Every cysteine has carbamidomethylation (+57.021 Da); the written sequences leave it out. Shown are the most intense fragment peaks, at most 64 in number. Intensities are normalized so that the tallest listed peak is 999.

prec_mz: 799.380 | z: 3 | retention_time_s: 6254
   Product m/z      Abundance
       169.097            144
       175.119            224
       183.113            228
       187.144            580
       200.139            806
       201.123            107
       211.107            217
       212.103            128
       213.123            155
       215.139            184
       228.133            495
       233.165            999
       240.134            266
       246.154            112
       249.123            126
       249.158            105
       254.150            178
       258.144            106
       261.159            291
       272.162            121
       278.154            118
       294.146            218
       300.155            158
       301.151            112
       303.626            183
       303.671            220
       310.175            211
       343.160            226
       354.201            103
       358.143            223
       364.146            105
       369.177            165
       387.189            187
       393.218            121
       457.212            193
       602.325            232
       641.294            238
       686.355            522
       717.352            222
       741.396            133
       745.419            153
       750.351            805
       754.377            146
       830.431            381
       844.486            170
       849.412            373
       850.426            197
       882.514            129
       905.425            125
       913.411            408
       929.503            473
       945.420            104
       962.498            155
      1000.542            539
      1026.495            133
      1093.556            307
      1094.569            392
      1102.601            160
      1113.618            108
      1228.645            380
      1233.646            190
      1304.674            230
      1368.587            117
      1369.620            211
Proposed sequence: FISGSMAGATAQTFIYPMEVM(ox)K, probability 85%; FISGSMAGATAQTFIYPM(ox)EVMK, probability 5%
Same sequence; the site is what is uncertain.
PTMs: oxidation on M21; Elemental formula: C107H166N24O32S3; Intensity explained: 32%; Bonds covered: 6 of 21; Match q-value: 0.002; Protein match: Mitochondrial adenyl nucleotide antiporter SLC25A24 (SLC25A24, Q6NUK1); Protein positions: 292-313; Precursor neutral mass: 2395.118 Da
Fragment matches, taking the likeliest candidate: 233.17 a2; 750.35 y6; 686.36 y6-CH4SO; 913.41 y7; 849.41 y7-CH4SO; 261.16 b2; 240.13 ISG-H2O internal; 358.14 PME internal; 294.15 y2; 457.21 y7++; 962.50 y8-CH4SO; 1026.50 y8; 905.43 b10-H2O; 393.22 y3; 301.15 TAQ internal; 258.14 ISG internal

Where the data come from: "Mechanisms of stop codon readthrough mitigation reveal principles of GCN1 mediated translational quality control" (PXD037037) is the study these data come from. The study's record names Caenorhabditis elegans and Homo sapiens. The sample was digested using trypsin. The spectra come from Q Exactive HF, and fragmentation was by HCD.